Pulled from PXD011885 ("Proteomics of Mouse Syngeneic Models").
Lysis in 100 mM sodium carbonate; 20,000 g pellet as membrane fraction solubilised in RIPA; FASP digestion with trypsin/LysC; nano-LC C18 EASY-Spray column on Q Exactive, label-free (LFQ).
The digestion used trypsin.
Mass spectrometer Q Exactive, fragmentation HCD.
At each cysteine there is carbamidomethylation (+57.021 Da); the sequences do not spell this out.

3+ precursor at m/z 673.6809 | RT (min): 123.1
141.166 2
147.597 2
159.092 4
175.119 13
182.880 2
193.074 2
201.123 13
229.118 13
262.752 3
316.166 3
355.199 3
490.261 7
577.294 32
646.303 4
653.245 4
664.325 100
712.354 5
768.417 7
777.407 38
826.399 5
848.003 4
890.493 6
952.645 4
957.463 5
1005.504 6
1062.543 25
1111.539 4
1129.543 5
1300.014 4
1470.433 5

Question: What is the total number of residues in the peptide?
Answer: The peptide has 19 residues.

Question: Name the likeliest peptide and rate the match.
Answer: VETATVENIGDLLSSSIDR
Estimated confidence: 99%
Not ruled out: nothing close

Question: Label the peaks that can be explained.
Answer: y1 at 175.119, a2 at 201.123, b2 at 229.118, y4 at 490.261, y5 at 577.294, y6 at 664.325, b7-H2O at 712.354, y7 at 777.407, b8-H2O at 826.399, y8 at 890.493, y10 at 1062.543, b11-H2O at 1111.539, b11 at 1129.543